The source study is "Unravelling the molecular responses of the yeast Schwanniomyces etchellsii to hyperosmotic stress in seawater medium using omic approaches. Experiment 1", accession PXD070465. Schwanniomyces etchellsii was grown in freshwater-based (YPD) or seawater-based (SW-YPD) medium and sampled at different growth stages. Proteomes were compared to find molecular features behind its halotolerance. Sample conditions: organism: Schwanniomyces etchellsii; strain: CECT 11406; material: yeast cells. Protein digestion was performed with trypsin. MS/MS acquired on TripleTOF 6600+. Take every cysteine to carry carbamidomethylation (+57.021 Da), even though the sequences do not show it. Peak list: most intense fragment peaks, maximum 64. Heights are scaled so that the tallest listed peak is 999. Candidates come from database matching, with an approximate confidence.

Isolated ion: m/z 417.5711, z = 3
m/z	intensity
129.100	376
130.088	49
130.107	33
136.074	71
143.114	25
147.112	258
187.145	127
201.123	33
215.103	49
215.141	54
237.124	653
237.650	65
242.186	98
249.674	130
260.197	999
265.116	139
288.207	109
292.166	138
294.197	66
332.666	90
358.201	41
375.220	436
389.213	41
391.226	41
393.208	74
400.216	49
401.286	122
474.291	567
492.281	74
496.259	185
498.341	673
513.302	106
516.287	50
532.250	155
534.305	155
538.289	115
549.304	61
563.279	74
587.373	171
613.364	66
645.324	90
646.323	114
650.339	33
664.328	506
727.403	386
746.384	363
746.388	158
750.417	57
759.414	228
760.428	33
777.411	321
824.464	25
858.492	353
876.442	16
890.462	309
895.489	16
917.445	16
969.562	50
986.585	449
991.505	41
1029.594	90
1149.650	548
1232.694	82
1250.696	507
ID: TYKVGDIVDIK
Est. probability: 0.99
Close rivals: none close
PTMs: none; Formula: C57H95N13O18; Calculated mass: 1249.6918 Da; Mass error: -0.3 ppm; Backbone bonds with an ion: 10 of 10; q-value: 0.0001
Ions assigned:
129.100	376	y1-18
130.088	49	y1-17
130.107	33	?
136.074	71	Y immonium
143.114	25	?
147.112	258	y1
187.145	127	?
201.123	33	?
215.103	49	internal-VD
215.141	54	?
237.124	653	a2
237.650	65	y4^2
242.186	98	y2-18
249.674	130	?
260.197	999	y2
265.116	139	b2
288.207	109	?
292.166	138	internal-YK
294.197	66	y5^2
332.666	90	b6^2
358.201	41	y3-17
375.220	436	y3
389.213	41	b7^2
391.226	41	?
393.208	74	b3
400.216	49	internal-KVGD
401.286	122	?
474.291	567	y4
492.281	74	b4
496.259	185	b9^2
498.341	673	?
513.302	106	?
516.287	50	?
532.250	155	?
534.305	155	?
538.289	115	?
549.304	61	b5
563.279	74	?
587.373	171	y5
613.364	66	?
645.324	90	?
646.323	114	b6-18
650.339	33	?
664.328	506	b6
727.403	386	?
746.384	363	?
746.388	158	?
750.417	57	?
759.414	228	y7
760.428	33	?
777.411	321	b7
824.464	25	?
858.492	353	y8
876.442	16	?
890.462	309	?
895.489	16	?
917.445	16	?
969.562	50	y9-17
986.585	449	y9
991.505	41	b9
1029.594	90	?
1149.650	548	y10
1232.694	82	?
1250.696	507	precursor